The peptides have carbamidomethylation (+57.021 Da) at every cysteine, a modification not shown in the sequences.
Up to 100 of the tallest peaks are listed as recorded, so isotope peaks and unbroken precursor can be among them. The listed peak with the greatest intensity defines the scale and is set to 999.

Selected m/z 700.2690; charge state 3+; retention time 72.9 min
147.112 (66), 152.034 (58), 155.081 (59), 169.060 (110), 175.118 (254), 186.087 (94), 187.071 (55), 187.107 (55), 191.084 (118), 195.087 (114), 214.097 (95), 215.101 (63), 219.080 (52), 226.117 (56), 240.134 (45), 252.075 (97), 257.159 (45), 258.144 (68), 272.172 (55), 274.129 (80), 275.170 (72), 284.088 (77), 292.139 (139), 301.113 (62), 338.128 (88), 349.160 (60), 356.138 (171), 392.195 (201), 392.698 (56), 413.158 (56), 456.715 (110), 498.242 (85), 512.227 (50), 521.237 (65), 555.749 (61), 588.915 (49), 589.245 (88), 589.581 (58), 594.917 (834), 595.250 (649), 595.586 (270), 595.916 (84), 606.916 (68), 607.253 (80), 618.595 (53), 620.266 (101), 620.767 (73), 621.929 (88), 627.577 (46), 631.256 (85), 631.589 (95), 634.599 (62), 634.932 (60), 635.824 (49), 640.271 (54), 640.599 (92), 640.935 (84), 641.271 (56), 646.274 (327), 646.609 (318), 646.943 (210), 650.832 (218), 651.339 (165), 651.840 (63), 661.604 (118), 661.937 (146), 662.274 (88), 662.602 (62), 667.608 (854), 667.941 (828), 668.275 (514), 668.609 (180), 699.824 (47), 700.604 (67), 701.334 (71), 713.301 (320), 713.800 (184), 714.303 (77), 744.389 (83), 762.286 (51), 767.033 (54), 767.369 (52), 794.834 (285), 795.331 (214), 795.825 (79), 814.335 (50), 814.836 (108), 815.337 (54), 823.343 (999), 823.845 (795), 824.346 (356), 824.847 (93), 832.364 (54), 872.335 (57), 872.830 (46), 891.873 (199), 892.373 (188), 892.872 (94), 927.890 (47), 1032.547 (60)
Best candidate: M[+15.9949]AHGYGEES[+79.9663]EEERGHER
Confidence: 99%
Mods: oxidation on M1 and phosphorylation on S9 | Calculated mass: 2097.7848 Da | Error: +0.2 ppm | Share of listed intensity explained: 57% | Bond coverage: 9 of 16 | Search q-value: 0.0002 | Order taken from the database: M1-A2, Y5-E7, E8-S9, E12-R13, G14-E16
What each peak is: {"823.343": "y14-H3PO4²⁺", "667.608": "parent-H3PO4³⁺", "667.941": "parent-H3PO4³⁺+i", "823.845": "y14-H3PO4²⁺+i", "668.275": "parent-H3PO4³⁺+2i", "824.346": "y14-H3PO4²⁺+2i", "713.301": "y12-H3PO4²⁺", "794.834": "y13-H3PO4²⁺", "175.118": "y1", "795.331": "y13-H3PO4²⁺+i", "392.195": "y6²⁺", "891.873": "y15-H3PO4²⁺", "892.373": "y15-H3PO4²⁺+i", "713.800": "y12-H3PO4²⁺+i", "668.609": "parent-H3PO4³⁺+3i", "356.138": "b3", "292.139": "b3-CH4SO", "191.084": "a2", "195.087": "internal HG", "456.715": "y7²⁺", "169.060": "internal GE-H2O", "620.266": "y10-H3PO4²⁺", "892.872": "y15-H3PO4²⁺+2i", "824.847": "y14-H3PO4²⁺+3i", "338.128": "b3-H2O", "498.242": "y4", "795.825": "y13-H3PO4²⁺+2i", "714.303": "y12-H3PO4²⁺+2i", "620.767": "y10-H3PO4²⁺+i", "521.237": "y8²⁺", "555.749": "y9-H3PO4²⁺", "349.160": "b4-CH4SO", "155.081": "b2-CH4SO", "872.335": "y14²⁺", "392.698": "y6²⁺+i", "413.158": "b4", "187.071": "internal GE", "219.080": "b2", "762.286": "b7", "512.227": "y8-H2O²⁺", "627.577": "y15³⁺", "872.830": "y14²⁺+i"}

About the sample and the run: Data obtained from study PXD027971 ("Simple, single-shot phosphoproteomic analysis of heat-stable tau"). The study's record names Macaca mulatta and Rattus norvegicus. Sample details: material: dorsolateral prefrontal cortex; time: 15.5 years of age; age group: young; extract: heat-stable fraction, TiO2 phosphopeptide enrichment. Proteolysis: trypsin. These spectra were measured on Q Exactive.